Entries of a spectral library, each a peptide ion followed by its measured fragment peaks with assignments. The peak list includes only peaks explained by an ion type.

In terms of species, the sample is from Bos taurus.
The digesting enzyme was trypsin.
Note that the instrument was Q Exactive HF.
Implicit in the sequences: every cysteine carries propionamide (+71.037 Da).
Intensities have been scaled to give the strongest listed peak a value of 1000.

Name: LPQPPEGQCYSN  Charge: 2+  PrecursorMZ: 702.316
-----
* 101.071 <289> (imm(Q))
* 133.061 <884> (y1+)
* 136.076 <1000> (imm(Y))
* 183.150 <92> (a2+)
* 203.066 <538> (y2-NH3+)
* 211.143 <87> (b2+)
* 220.093 <890> (y2+)
* 226.118 <185> (internal-PQ)
* 251.103 <134> (internal-YS)
* 321.191 <89> (b3-H2O+)
* 324.156 <102> (internal-PPE)
* 339.203 <125> (b3+)
* 383.154 <106> (y3+)
* 425.149 <85> (internal-CYS)
* 509.234 <192> (internal-PPEGQ)
* 662.343 <154> (b6+)
* 847.436 <419> (b8+)
* 993.481 <97> (a9+)
* 1021.479 <159> (b9+)
* 1048.402 <94> (y9-NH3+)
* 1184.543 <172> (b10+)
-----
Chance of being right: 99%

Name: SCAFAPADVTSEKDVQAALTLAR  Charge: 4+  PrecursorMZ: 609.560
-----
* 175.119 <236> (y1+)
* 234.090 <315> (a2+)
* 240.133 <123> (internal-APA)
* 246.155 <142> (y2+)
* 262.085 <318> (b2+)
* 284.124 <503> (internal-PAD)
* 333.123 <306> (b3+)
* 359.238 <310> (y3+)
* 383.190 <125> (internal-PADV)
* 460.287 <1000> (y4+)
* 462.177 <123> (b4-H2O+)
* 480.191 <219> (b4+)
* 523.230 <131> (a5+)
* 533.215 <262> (b5-H2O+)
* 551.224 <623> (b5+)
* 573.372 <917> (y5+)
* 644.409 <530> (y6+)
* 701.387 <221> (y13++)
* 715.445 <675> (y7+)
* 751.912 <506> (y14++)
* 834.342 <280> (b8+)
* 843.498 <220> (y8+)
* 858.955 <178> (y16++)
* 942.560 <111> (y9+)
* 943.010 <99> (y18++)
* 1057.594 <249> (y10+)
-----
Chance of being right: 99%